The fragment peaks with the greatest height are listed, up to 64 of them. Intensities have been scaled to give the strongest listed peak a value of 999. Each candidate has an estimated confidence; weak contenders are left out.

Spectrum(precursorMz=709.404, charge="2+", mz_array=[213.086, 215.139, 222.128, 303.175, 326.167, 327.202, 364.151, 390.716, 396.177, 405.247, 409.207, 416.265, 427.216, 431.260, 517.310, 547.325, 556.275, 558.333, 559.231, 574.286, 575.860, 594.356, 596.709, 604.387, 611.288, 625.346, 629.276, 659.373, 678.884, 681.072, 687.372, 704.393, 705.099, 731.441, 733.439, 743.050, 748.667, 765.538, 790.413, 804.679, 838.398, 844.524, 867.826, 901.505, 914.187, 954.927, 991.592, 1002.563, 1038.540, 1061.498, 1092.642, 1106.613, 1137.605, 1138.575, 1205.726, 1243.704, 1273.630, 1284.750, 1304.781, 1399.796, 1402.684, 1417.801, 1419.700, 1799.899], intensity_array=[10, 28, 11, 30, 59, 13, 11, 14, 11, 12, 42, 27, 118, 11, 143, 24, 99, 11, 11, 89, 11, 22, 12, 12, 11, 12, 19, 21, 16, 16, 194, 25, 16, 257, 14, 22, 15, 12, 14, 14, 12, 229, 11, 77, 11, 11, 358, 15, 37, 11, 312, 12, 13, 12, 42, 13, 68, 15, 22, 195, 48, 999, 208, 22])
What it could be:
1) DPLTFLK(+86.04)TLQR, strong, 90%
Modifications: hydroxyisobutyrylation on K7
Chemical formula: C65H108N16O19
Cleavages seen: 9 of 10
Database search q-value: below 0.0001
From protein: Cytochrome P450 7B1 (Cyp7b1, Q60991)
Protein's organism: Mus musculus
Measured neutral mass: 1416.793 Da
Residues the ladder does not order: D1-P2
Peak identities: y_2 at 303.18, y_3 at 416.27, y_4 at 517.31, y_5 at 731.44, y_6 at 844.52, y_7 at 991.59, y_8 at 1092.64, y_9 at 1205.73, b_2 at 213.09, b_3 at 326.17, b_4 at 427.22, b_5 at 574.29, b_6 at 687.37, b_7 at 901.51, b_8 at 1002.56, b_10 at 1243.70, y_9-H2O++ at 594.36, y_10-H2O at 1284.75, b_4-H2O at 409.21, b_5-H2O at 556.28, a_6 at 659.37, precursor at 1417.80, internal-LT at 215.14

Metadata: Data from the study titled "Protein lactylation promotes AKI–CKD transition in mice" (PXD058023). The sample was sourced from Mus musculus. The sample: material: kidney. Protein cleavage by trypsin. What were the spectra measured on? timsTOF Pro. Fragments with a clear isotope pattern were recalculated as singly charged ions.